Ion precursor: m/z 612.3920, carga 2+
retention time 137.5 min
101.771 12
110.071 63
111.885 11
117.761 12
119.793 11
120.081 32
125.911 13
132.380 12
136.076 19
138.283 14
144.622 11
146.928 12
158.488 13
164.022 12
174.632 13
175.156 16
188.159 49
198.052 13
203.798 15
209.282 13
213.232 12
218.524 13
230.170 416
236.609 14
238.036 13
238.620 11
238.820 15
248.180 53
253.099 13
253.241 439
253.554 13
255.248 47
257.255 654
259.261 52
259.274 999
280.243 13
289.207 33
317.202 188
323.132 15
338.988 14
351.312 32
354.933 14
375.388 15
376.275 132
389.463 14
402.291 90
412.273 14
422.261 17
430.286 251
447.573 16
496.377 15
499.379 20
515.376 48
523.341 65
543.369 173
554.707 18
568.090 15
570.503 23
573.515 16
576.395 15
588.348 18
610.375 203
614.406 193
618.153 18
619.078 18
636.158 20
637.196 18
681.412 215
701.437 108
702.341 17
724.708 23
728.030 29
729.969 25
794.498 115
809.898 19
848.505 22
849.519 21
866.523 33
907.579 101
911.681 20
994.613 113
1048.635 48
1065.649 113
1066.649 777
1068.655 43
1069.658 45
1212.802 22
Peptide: [TMT6plex]-SLLASFK[TMT6plex] (confidence 99%)
Modifications: a TMT 6/10/11-plex tag on the N-terminus and a TMT 6/10/11-plex tag on K7 | Elemental formula: C52[13C]8H100N10[15N]2O14 | Theoretical neutral mass: 1222.7691 Da | Precursor mass error: +0.3 ppm | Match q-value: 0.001 | Protein's organism: Mytilus galloprovincialis | Measured neutral mass: 1222.769 Da | Residues whose order the peaks leave open: none
Peak labels: y1+ +K[TMT6plex] at 376.275; y2+ +F at 523.341; y3+ +S at 610.375; y4+ +A at 681.412; y5+ +L at 794.498; y6+ +L at 907.579; b1+ +[TMT6plex]-S at 317.202; b2+ +L at 430.286; b3+ +L at 543.369; b4+ +A at 614.406; b5+ +S at 701.437; b6+ +F at 848.505; b2-H2O+ at 412.273; a1+ at 289.207; a2+ at 402.291; a3+ at 515.376; immonium F at 120.081; whole tag at 230.170

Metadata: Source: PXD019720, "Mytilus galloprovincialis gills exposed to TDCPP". organism=Mytilus galloprovincialis. The sample: run type: fraction series; material: gills; mixed conditions: control, solvent control (acetone) and TDCPP 10 µg/L at 7 and 28 days; extract: high pH reversed-phase peptide fraction; fraction: fraction 8. Enzyme used for proteolysis: trypsin. Tandem mass spectra were obtained on LTQ Orbitrap Elite.